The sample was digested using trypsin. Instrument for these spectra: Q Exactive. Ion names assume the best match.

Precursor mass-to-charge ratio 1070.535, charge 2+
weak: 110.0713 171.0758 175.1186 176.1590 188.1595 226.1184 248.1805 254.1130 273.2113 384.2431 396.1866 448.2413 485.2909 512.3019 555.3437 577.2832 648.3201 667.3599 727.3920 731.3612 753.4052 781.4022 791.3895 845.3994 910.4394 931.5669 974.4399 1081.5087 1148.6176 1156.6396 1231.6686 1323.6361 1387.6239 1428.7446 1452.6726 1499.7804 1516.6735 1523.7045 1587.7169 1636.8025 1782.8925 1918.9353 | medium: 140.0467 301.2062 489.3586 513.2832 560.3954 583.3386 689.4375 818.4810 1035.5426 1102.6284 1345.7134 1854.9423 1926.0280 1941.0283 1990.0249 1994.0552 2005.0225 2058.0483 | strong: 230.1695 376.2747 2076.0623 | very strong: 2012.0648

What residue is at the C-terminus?
The residue is lysine (K).

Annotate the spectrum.
230.1695 whole tag; 376.2747 y1; 560.3954 y3; 489.3586 y2; 301.2062 b1; 689.4375 y4; 1102.6284 y8; 513.2832 b3-CH4SO; 818.4810 y5; 1345.7134 y10; 273.2113 a1; 384.2431 b2-CH4SO; 1428.7446 y11-CH4SO; 577.2832 b3; 648.3201 b4; 931.5669 y6; 974.4399 b7-CH4SO; 1499.7804 y12-CH4SO; 1516.6735 b12-CH4SO; 1231.6686 y9; 448.2413 b2; 1387.6239 b11-CH4SO; 845.3994 b6-CH4SO; 1587.7169 b13-CH4SO; 731.3612 b5-CH4SO

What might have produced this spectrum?
[TMT6plex]-AM[Oxidation]EAM[Oxidation]NEGNLEEAIK[TMT6plex]
Match confidence: 99%
Other possibilities: none

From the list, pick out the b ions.
b1, b2, b3 and b4.